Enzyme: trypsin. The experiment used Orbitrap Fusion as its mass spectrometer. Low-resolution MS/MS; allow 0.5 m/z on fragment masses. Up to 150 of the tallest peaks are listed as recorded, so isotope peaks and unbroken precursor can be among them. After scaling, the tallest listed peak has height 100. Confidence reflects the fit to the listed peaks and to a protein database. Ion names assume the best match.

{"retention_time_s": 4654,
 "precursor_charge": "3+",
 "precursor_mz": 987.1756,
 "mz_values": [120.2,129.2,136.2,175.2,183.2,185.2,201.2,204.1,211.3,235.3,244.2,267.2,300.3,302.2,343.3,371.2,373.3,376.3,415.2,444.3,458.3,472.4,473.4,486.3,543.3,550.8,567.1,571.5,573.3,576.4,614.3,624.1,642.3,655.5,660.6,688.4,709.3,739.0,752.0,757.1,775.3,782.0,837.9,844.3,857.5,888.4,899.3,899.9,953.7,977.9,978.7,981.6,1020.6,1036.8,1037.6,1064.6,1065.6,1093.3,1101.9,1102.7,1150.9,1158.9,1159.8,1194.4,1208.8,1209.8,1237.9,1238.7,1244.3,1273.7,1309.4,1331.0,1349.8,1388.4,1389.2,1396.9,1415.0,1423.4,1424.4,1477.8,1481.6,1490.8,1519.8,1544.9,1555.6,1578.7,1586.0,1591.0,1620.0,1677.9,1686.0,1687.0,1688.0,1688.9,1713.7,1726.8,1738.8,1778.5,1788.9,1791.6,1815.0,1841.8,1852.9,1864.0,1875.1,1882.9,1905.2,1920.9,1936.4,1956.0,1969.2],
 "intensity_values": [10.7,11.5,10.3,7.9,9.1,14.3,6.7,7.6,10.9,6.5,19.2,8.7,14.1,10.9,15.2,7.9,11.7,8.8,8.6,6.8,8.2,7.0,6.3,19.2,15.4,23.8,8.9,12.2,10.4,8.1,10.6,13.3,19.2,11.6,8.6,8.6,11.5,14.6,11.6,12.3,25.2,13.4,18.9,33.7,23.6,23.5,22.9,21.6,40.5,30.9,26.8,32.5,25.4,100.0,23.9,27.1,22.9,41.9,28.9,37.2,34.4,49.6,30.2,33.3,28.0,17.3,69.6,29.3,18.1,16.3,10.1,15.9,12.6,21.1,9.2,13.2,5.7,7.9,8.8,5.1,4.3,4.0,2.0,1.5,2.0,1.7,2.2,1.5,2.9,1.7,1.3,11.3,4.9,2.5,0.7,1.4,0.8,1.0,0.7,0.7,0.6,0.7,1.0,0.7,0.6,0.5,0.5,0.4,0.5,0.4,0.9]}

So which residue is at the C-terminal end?
Lysine, written K.

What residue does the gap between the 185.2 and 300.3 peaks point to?
Taking the difference yields 115.1, in agreement with aspartate (D), residue mass 115.0.

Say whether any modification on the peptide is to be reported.
Nope.

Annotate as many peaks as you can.
244.2 [y2+ +PK] | 688.4 [y7+] | 373.3 [y8++ +G] | 1020.6 [y11+ +TSS] | 624.1 [y13++ +LL] | 739.0 [y15++ +TE] | 1687.0 [y17+ +PI] | 844.3 [y17++] | 1815.0 [y18+ +Q] | 1036.8 [y21++ +VSA] | 1093.3 [y22++ +I] | 1150.9 [y23++ +D] | 1194.4 [y24++ +S] | 1237.9 [y25++ +S] | 1331.0 [y27++ +GE] | 1388.4 [y28++ +D] | 185.2 [b2+ +IA] | 300.3 [b3+ +D] | 486.3 [b5+ +GE] | 573.3 [b6+ +S] | 775.3 [b8+ +SD] | 888.4 [b9+ +I] | 1273.7 [b13+] | 857.5 [b17++] | 1064.6 [b21++] | 129.2 [y1-H2O+] | 1415.0 [y29-H2O++] | 642.3 [b7-H2O+] | 1349.8 [b28-H2O++] | 458.3 [a5+] | 981.6 [precursor-H2O+++] | 1688.0 [y17+ 13C]

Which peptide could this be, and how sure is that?
IADGESSDIVSAQPITELLTSSGTSAGKPK (secure)

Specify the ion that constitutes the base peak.
At m/z 1036.8: y21++, corresponding to the last 21 residues (VSAQPITELLTSSGTSAGKPK), charge 2+.

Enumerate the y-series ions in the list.
y2, y7, y8, y11, y13, y15, y17, y18, y21, y22, y23, y24, y25, y27 and y28.

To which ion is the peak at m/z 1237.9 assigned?
The peak at m/z 1237.9 is y25++: the last 25 residues (SSDIVSAQPITELLTSSGTSAGKPK), charge 2+.